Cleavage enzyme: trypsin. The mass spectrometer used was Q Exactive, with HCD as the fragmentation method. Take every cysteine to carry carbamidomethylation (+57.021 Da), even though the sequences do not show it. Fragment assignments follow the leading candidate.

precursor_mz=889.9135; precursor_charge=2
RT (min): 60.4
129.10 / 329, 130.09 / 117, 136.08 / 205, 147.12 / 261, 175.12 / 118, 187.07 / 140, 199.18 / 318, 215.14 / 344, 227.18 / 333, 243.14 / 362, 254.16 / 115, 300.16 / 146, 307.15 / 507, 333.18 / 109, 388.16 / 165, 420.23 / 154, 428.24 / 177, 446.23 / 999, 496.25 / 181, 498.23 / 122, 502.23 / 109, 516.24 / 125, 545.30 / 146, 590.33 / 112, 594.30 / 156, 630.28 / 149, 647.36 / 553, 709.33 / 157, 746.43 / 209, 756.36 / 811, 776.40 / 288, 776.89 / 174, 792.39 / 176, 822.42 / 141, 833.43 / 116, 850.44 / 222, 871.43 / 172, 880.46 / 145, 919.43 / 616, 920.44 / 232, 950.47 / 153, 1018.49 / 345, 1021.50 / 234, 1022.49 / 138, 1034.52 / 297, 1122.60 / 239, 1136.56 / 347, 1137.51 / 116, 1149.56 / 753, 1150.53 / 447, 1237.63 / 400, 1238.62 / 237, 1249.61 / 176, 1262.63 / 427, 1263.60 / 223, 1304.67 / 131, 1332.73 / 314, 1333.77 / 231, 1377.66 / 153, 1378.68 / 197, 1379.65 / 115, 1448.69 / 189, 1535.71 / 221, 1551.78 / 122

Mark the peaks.
147.12 y1, 333.18 y3, 496.25 y4, 756.36 y6, 919.43 y7, 1018.49 y8, 1149.56 y9, 1262.63 y10, 1448.69 y12, 630.28 b6, 129.10 y1-H2O, 130.09 y1-NH3, 300.16 int. GEL, 136.08 immonium Y

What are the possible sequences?
1. DSQGELMVYPYYGEK (secure, 99%)

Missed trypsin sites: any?
Count: 0.